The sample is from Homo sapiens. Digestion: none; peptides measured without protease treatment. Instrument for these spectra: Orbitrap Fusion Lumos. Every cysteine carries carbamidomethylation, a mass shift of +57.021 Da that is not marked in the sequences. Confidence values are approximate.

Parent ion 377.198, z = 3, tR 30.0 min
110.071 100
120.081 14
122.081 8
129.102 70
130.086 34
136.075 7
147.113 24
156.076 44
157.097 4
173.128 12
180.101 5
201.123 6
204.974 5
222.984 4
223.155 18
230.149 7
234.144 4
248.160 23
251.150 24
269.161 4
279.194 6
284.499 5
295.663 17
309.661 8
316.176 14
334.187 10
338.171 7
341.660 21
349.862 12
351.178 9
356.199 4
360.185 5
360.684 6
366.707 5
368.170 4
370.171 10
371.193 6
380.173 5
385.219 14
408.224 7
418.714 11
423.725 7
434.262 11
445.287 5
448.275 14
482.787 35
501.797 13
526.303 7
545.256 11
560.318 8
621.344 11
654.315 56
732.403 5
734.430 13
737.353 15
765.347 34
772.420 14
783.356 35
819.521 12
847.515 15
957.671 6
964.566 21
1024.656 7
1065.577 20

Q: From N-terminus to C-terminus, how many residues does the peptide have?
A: Peptide length = 9 residues.

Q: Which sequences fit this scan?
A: HLM[Oxidation]FHTVTK
Est. probability: 0.99
Alternatives: -

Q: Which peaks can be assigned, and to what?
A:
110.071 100 imm H
120.081 14 imm F
122.081 8 ?
129.102 70 y1-H2O
130.086 34 y1-NH3
136.075 7 ?
147.113 24 y1
156.076 44 ?
157.097 4 ?
173.128 12 ?
180.101 5 ?
201.123 6 ?
204.974 5 ?
222.984 4 ?
223.155 18 a2
230.149 7 y2-H2O
234.144 4 ?
248.160 23 y2
251.150 24 b2
269.161 4 ?
279.194 6 ?
284.499 5 ?
295.663 17 ?
309.661 8 ?
316.176 14 ?
334.187 10 b3-CH4SO
338.171 7 ?
341.660 21 b5^2
349.862 12 ?
351.178 9 ?
356.199 4 ?
360.185 5 ?
360.684 6 ?
366.707 5 y6^2
368.170 4 ?
370.171 10 ?
371.193 6 precursor-H2O^3
380.173 5 b3-H2O
385.219 14 ?
408.224 7 ?
418.714 11 ?
423.725 7 ?
434.262 11 ?
445.287 5 ?
448.275 14 y4
482.787 35 ?
501.797 13 ?
526.303 7 ?
545.256 11 b4
560.318 8 ?
621.344 11 ?
654.315 56 ?
732.403 5 y6
734.430 13 ?
737.353 15 ?
765.347 34 b6-H2O
772.420 14 ?
783.356 35 b6
819.521 12 ?
847.515 15 ?
957.671 6 ?
964.566 21 ?
1024.656 7 ?
1065.577 20 ?

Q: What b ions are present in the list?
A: b2, b4, b5 and b6.

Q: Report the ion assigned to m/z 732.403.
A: The peak at m/z 732.403 comes from y6, that is, the last 6 residues (FHTVTK), charge 1+.

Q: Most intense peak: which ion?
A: The m/z 110.071 peak is imm H, meaning the immonium ion of histidine.

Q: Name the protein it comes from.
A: AT-rich interactive domain-containing protein 2 (ARID2, Q68CP9), residues 353 to 361.